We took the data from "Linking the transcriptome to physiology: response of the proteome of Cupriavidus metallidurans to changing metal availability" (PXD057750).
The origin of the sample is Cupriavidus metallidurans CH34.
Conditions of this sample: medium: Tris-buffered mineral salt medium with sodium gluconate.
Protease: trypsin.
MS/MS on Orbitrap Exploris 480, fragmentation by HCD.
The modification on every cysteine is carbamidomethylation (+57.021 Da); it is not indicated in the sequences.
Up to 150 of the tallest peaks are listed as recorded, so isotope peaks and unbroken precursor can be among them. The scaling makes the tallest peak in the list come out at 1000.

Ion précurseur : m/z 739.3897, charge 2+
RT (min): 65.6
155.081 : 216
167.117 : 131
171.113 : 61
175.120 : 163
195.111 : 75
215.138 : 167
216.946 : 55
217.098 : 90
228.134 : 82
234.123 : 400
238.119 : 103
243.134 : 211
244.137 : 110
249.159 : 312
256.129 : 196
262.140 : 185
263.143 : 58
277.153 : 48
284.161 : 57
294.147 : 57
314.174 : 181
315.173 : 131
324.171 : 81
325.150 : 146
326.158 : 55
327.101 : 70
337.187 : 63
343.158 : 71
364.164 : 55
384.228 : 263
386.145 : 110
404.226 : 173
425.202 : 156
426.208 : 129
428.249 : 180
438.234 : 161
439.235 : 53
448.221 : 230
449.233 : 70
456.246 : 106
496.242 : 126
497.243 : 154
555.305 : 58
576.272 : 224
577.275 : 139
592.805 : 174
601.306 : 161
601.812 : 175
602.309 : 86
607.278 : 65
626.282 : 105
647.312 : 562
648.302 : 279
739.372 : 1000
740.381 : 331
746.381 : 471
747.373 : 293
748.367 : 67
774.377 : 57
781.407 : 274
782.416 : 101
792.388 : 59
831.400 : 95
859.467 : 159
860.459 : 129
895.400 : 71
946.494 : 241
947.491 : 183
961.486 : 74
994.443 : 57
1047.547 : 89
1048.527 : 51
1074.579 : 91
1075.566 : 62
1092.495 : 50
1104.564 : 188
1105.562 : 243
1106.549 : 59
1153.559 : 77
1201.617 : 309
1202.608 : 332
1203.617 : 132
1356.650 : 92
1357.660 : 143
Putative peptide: LYPGTSLVAGDQTR, strong
Calculated mass: 1476.7573 Da | Precursor mass error: +5.1 ppm | Share of listed intensity explained: 38% | Bond coverage: 11 of 13 | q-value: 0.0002 | Taxon: Cupriavidus metallidurans
Peak labels: 175.120 -> y1 | 228.134 -> internal VAG | 238.119 -> internal PGT-H2O | 249.159 -> a2 | 256.129 -> internal PGT | 277.153 -> b2 | 404.226 -> y3 | 456.246 -> internal PGTSL | 576.272 -> y5 | 577.275 -> y5 isotope | 592.805 -> y12-NH3++ | 601.306 -> y12++ | 601.812 -> y12++ isotope | 602.309 -> y12++ 2nd isotope | 647.312 -> y6 | 746.381 -> y7 | 859.467 -> y8 | 946.494 -> y9 | 947.491 -> y9 isotope | 1047.547 -> y10 | 1104.564 -> y11 | 1105.562 -> y11 isotope | 1201.617 -> y12 | 1202.608 -> b12 | 1203.617 -> b12 isotope